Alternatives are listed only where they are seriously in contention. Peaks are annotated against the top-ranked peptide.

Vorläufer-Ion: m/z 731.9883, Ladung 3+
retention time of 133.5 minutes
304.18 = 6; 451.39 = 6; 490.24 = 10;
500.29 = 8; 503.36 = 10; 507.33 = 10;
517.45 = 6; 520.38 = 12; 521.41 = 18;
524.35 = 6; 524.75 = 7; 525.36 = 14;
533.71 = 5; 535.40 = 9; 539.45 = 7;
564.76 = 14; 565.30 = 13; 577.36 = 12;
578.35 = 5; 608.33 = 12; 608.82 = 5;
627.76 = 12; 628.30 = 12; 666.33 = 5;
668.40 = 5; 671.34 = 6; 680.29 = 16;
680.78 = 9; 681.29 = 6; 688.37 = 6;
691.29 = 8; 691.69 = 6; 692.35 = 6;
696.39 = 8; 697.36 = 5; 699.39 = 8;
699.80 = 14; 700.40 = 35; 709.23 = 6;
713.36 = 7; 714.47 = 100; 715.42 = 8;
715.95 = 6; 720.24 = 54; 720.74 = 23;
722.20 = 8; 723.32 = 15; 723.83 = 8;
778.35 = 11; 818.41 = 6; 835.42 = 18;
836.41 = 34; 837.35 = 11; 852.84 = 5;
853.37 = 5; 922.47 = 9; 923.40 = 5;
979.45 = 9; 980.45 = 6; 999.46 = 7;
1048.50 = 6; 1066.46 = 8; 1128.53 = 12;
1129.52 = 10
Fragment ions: y2 +ER 304.18, y3 +W 490.24, y4 +S 577.36, y5 +N 691.29, y6 +S 778.35, y7 +G 835.42, y8 +S 922.47, y9 +G 979.45, y10 +S 1066.46, y10 2+ 533.71, b2 +[+304.2071]-ES 521.41, b5 +GEE 836.41, b6 +Y 999.46, b6 2+ 500.29, b7 +E 1128.53, b7 2+ 564.76, b8 2+ +S 608.33, b10 2+ +GS 680.78, b14 2+ 852.84, y10-H2O 1048.50, b2-H2O 503.36, b9-H2O 2+ 627.76, b11-H2O 2+ 699.80, y8 isotope 923.40, y9 isotope 980.45, b7 isotope 1129.52
Top hit: [+304.2071]-ESGEEYESGSGSNSWER, probability 99%
Mods: a TMTpro tag on the N-terminus
Elemental formula: C84[13C]7H133N23[15N]2O38
Precursor mass error: +0.5 ppm
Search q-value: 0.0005
Protein: Filaggrin-2 (FLG2, Q5D862)
Residues: 218-234
Protein's organism: Homo sapiens
Order taken from the database: E1-S2, G3-E5, E16-R17

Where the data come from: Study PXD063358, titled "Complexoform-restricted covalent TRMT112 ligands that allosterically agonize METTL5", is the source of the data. Sample from Homo sapiens. The sample: strain: Ramos; material: cells; extract: streptavidin enrichment of probe-labelled proteins (protein-directed ABPP); method: TMT multiplex, MS3, Orbitrap; multiplexed conditions: DMSO or competitors FWG-1A, FWG-1B, FWG-2A, FWG-2B (50 µM, 3 h) followed by alkyne probes FWG-3A, FWG-3B, FWG-4A, FWG-4B (10 µM, 1 h); fraction: 02. Peptides were produced with trypsin as the protease. Fragmentation mode: CID. Low-resolution MS/MS; allow 0.5 m/z on fragment masses.